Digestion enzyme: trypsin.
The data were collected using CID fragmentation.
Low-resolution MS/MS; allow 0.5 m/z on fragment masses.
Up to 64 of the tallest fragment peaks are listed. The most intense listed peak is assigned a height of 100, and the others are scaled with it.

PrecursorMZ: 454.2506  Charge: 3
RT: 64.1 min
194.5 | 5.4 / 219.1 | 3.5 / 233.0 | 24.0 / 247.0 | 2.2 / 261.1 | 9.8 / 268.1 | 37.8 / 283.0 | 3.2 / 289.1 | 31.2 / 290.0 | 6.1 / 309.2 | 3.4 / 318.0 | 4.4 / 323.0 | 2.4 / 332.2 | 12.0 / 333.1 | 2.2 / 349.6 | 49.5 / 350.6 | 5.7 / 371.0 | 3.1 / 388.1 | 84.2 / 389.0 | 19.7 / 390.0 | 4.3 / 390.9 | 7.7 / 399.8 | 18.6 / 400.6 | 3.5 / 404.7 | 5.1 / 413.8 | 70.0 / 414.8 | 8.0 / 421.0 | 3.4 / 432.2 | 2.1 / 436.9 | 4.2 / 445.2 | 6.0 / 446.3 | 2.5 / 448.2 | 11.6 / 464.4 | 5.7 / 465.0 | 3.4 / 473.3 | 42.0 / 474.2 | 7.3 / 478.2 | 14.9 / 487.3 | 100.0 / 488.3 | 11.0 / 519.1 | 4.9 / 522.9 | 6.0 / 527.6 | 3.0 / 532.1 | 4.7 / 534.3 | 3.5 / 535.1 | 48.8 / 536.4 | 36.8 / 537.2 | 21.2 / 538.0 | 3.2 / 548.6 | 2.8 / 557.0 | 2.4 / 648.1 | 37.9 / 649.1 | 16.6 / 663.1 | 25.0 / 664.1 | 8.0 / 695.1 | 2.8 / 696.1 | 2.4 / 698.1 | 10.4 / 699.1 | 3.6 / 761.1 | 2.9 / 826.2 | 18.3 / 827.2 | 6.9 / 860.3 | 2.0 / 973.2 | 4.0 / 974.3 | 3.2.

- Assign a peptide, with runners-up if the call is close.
  * GLHLLEYFVNR: 0.99

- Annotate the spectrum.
  289.1 y2; 388.1 y3; 535.1 y4; 698.1 y5; 349.6 y5++; 421.0 b4; 534.3 b5; 663.1 b6; 332.2 b6++; 826.2 b7; 413.8 b7++; 973.2 b8; 487.3 b8++; 536.4 b9++; 371.0 y3-NH3; 478.2 b8-H2O++; 268.1 b5++ or y4++; 448.2 precursor-H2O+++; 389.0 y3 13C; 664.1 b6 13C; 699.1 y5 13C; 974.3 b8 13C

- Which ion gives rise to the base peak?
  m/z 487.3: b8++, the first 8 residues (GLHLLEYF), charge 2+.

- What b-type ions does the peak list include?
  b4, b5, b6, b7, b8 and b9.

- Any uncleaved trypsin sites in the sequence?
  Zero.

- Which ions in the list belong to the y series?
  y2, y3, y4 and y5.